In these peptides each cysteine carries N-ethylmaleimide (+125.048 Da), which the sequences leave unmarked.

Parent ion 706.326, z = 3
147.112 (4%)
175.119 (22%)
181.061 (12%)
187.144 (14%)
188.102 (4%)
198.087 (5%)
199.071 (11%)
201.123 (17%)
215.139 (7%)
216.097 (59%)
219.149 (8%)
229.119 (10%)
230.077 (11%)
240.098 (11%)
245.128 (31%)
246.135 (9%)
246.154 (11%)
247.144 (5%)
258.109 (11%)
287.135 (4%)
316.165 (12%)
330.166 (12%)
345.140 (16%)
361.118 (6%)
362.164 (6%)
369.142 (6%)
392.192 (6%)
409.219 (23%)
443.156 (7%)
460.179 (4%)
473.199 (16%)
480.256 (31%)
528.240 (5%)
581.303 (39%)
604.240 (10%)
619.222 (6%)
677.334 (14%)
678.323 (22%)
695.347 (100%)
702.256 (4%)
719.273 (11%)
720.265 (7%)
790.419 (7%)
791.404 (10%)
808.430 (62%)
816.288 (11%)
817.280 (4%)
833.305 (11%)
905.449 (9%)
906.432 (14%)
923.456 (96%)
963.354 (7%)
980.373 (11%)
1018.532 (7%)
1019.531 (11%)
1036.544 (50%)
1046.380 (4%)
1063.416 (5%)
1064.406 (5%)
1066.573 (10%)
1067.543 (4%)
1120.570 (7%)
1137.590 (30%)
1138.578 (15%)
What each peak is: y(1) 175.119 | y(2) 246.154 | y(3) 409.219 | y(4) 480.256 | y(5) 581.303 | y(6) 695.347 | y(7) 808.430 | y(8) 923.456 | y(9) 1036.544 | y(10) 1137.590 | b(2) 216.097 | b(3) 345.140 | b(4) 473.199 | b(5) 604.240 | b(7) 833.305 | b(8) 980.373 | y(3)-17 392.192 | y(6)-18 677.334 | y(6)-17 678.323 | y(7)-18 790.419 | y(7)-17 791.404 | y(8)-18 905.449 | y(8)-17 906.432 | y(9)-18 1018.532 | y(10)-17 1120.570 | b(2)-18 198.087 | b(2)-17 199.071 | b(7)-17 816.288 | b(8)-17 963.354 | b(9)-18 1063.416 | b(9)-17 1064.406 | a(2) 188.102 | internal TL-28 187.144 | internal LD-28 201.123 | internal TL 215.139 | internal LD 229.119 | internal DN 230.077 | internal QE-18 240.098 | internal QE 258.109 | internal NTA 287.135 | internal TLD 330.166 | internal MDN 361.118
Leading candidate: SQEQMDNFTLDINTAYAR
Confidence: 0.99
Other candidates: none in contention
Modifications: none
Monoisotopic mass: 2115.9531 Da
Organism: Rattus norvegicus
Observed mass: 2115.956 Da
Order taken from the database: S1-Q2, D6-N7

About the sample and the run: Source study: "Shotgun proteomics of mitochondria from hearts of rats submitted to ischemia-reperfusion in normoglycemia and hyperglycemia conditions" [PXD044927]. Species: Rattus norvegicus. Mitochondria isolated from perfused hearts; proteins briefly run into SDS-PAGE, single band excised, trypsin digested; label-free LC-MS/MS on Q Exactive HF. Digestion: trypsin. Instrument for these spectra: Q Exactive HF.